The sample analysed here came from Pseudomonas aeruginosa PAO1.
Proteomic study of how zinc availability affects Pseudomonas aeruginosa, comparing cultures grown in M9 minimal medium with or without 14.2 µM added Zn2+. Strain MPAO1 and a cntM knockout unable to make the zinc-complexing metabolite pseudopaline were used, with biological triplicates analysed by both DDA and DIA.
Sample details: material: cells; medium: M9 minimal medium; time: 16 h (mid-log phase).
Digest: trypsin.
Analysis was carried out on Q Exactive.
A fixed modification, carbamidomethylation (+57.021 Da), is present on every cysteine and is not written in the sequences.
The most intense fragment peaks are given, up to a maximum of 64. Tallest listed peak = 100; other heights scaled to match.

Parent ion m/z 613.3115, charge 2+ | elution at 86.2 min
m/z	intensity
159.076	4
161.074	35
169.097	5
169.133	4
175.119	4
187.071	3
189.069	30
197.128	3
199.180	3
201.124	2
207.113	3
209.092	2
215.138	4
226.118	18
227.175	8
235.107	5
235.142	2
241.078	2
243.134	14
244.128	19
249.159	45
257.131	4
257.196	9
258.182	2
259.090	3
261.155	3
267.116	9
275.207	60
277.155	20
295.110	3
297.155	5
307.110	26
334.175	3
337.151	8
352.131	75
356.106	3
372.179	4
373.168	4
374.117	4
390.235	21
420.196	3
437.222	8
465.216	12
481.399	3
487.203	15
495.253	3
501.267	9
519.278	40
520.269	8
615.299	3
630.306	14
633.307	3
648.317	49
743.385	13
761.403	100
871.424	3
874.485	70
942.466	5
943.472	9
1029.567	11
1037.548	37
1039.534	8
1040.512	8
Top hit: GMYLLEEDKK
Confidence in the match: firm
Alternative assignments: none close
Mods: none | Elemental formula: C54H88N12O18S | Calculated monoisotopic mass: 1224.6060 Da | Error: +2.0 ppm | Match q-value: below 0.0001 | Stretches of unproven order: G1-M2
Peak labels: 161.074 (a_2), 189.069 (b_2), 199.180 (int(LL-CO)), 215.138 (int(LE-CO)), 227.175 (int(LL)), 243.134 (int(LE)), 244.128 (int(DK)), 249.159 (int(YL-CO)), 257.196 (y_2-H2O), 258.182 (y_2-NH3), 259.090 (int(EE)), 267.116 (int(MY-CO)), 275.207 (y_2), 277.155 (int(YL)), 295.110 (int(MY)), 352.131 (b_3), 356.106 (int(EED-H2O)), 372.179 (int(LEE)), 373.168 (int(EDK)), 374.117 (int(EED)), 390.235 (y_3), 437.222 (a_4), 465.216 (b_4), 487.203 (int(LEED)), 501.267 (y_4-H2O), 519.278 (y_4), 630.306 (y_5-H2O), 648.317 (y_5), 743.385 (y_6-H2O), 761.403 (y_6), 874.485 (y_7), 1037.548 (y_8)